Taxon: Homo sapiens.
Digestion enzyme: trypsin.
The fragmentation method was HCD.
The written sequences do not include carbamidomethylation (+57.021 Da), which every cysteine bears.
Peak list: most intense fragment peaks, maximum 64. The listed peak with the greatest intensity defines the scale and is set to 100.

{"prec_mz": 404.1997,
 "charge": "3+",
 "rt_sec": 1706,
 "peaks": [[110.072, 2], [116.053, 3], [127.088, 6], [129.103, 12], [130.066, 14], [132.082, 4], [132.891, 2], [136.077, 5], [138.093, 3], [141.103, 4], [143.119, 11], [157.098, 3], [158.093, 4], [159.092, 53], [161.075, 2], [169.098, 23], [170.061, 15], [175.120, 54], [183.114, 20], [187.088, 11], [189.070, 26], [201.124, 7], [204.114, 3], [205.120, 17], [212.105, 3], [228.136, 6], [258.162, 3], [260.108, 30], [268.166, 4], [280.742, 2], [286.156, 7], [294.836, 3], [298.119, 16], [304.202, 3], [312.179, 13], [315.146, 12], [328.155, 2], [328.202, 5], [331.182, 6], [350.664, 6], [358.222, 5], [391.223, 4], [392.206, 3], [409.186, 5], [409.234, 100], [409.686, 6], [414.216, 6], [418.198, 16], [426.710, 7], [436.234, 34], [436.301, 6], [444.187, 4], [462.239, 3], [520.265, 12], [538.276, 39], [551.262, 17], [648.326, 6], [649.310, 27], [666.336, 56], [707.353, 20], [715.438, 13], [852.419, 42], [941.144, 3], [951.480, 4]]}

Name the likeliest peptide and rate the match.
MGAVWQEPHR [99%]

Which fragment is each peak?
  110.072 imm H
  158.093 y1-NH3
  159.092 imm W
  161.075 a2
  175.120 y1
  189.070 b2
  205.120 y3++
  228.136 int. GAV
  258.162 int. VW-CO
  260.108 b3
  286.156 int. VW
  312.179 y2
  315.146 int. WQ
  391.223 y3-H2O
  392.206 y3-NH3
  409.234 y3
  414.216 int. VWQ
  418.198 y6-NH3++
  426.710 y6++
  444.187 int. WQE
  520.265 y4-H2O
  538.276 y4
  648.326 y5-H2O
  649.310 y5-NH3
  666.336 y5
  852.419 y6
  951.480 y7

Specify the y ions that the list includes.
y1, y2, y3, y4, y5, y6 and y7.